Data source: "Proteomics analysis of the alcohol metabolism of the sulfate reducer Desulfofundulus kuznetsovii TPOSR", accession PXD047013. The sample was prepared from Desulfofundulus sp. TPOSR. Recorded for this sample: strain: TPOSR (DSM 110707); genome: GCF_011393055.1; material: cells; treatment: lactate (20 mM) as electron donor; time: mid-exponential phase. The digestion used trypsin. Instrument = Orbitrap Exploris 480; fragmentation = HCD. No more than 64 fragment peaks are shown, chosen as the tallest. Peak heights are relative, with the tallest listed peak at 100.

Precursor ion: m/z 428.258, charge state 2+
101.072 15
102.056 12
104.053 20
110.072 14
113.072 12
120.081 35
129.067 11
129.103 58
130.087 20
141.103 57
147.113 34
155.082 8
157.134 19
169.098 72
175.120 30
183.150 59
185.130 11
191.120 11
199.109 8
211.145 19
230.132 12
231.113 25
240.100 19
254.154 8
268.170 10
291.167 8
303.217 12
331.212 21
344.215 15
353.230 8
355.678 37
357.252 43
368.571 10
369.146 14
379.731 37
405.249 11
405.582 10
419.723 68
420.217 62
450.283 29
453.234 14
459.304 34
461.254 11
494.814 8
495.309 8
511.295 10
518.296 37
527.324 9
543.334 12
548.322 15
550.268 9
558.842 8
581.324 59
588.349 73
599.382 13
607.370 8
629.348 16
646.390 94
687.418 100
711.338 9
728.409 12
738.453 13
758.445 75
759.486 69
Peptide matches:
- PAVEKGVR: 0.99
Modifications: none
Bonds covered: 6 of 7
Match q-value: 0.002
Cleavage: one end was not made by the enzyme
Order taken from the database: G6-V7
Explained peaks:
102.056  immonium E
141.103  a2
169.098  b2
175.120  y1
254.154  b5-H2O^2+
268.170  b3
331.212  y3
344.215  y6^2+
379.731  y7^2+
459.304  y4
588.349  y5
687.418  y6
758.445  y7